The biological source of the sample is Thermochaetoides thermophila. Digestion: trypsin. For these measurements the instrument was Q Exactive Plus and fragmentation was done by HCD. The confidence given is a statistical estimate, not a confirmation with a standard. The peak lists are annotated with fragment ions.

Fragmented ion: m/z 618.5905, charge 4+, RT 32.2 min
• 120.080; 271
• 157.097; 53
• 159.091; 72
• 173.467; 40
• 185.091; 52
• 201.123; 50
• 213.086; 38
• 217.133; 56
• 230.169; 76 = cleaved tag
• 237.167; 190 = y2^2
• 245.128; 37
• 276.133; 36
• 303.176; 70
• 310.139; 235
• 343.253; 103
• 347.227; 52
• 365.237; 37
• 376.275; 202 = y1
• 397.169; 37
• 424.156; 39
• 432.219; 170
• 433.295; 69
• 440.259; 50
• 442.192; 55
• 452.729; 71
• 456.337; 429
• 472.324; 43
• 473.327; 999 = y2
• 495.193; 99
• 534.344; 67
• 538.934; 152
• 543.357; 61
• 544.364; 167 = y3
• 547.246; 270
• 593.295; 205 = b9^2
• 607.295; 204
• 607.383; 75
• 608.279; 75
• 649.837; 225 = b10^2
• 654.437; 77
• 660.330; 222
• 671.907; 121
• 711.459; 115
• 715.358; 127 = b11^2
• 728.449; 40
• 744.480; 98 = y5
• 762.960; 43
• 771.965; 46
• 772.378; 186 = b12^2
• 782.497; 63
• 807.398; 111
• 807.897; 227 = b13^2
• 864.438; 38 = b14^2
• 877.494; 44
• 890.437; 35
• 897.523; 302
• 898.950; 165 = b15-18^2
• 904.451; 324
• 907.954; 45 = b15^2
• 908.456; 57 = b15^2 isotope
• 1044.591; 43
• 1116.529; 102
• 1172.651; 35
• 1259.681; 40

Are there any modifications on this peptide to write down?
Yes - a TMT 6/10/11-plex tag on the N-terminus and a TMT 6/10/11-plex tag on K19.

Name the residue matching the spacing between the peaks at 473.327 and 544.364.
The residue mass of alanine (A) is 71.037, which matches the gap of 71.037.

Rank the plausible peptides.
(+229.16)-DGNHALGQYLMNALSLAPK(+229.16) (near certain)

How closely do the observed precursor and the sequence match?
theoretical_mz=618.5925; error=-3.2 ppm.